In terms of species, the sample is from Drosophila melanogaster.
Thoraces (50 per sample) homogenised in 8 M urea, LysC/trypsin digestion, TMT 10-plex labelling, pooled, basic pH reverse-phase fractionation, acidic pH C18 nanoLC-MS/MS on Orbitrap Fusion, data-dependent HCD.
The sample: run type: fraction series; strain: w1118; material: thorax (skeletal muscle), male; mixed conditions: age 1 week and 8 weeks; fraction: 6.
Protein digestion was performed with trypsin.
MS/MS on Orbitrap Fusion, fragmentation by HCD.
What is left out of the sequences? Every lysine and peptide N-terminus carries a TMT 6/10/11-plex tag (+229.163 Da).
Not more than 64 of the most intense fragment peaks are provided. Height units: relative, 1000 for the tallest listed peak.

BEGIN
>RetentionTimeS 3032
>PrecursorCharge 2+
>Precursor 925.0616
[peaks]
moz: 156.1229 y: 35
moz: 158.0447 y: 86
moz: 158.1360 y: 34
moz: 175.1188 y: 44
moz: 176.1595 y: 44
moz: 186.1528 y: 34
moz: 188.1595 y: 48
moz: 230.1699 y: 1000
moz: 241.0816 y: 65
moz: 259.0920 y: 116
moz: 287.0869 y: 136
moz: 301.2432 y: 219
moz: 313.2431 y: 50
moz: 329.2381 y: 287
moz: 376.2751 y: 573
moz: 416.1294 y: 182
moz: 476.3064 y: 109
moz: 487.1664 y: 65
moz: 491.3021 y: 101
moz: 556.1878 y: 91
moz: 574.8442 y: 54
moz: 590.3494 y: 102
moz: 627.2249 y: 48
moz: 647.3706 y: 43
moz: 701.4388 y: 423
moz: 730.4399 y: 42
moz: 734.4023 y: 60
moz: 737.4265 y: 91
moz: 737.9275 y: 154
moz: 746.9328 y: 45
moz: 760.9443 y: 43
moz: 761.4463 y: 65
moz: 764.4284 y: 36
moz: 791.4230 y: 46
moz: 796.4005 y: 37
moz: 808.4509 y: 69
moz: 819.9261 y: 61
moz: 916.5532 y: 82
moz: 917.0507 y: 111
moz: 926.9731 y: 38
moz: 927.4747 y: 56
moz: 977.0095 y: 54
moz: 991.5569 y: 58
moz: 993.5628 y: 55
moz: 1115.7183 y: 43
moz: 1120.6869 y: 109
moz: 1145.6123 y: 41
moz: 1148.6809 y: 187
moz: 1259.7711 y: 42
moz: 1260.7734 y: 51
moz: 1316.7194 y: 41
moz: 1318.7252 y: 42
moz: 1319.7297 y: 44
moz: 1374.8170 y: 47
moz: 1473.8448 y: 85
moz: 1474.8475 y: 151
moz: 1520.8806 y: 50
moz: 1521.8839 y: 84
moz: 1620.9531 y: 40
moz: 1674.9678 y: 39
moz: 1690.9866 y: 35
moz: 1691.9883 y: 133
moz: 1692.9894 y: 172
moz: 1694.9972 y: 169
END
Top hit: VFNGSGKPIDK
Estimated confidence: 0.99
Next best: none
Modifications: only the fixed ones
Monoisotopic mass: 1848.1078 Da
Precursor error: +0.5 ppm
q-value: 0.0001
Protein: V-type proton ATPase subunit B (Vha55, P31409)
Residues: 110-120
Residues whose order the peaks leave open: P8-I9
Explained peaks:
tag ion: 230.1699
a1+: 301.2432
b1+: 329.2381
y1+: 376.2751
b2+: 476.3064
y2+: 491.3021
b7++: 574.8442
b3+: 590.3494
b4+: 647.3706
y4+: 701.4388
b5+: 734.4023
b10++: 737.4265
b10++ iso1: 737.9275
y10++: 760.9443
y10++ iso1: 761.4463
b6+: 791.4230
prec-NH3++: 916.5532
prec-NH3++ iso1: 917.0507
y6+: 1115.7183
a7+: 1120.6869
b7+: 1148.6809
y8+: 1259.7711
y8+ iso1: 1260.7734
b10+: 1473.8448
b10+ iso1: 1474.8475
y10+: 1520.8806
y10+ iso1: 1521.8839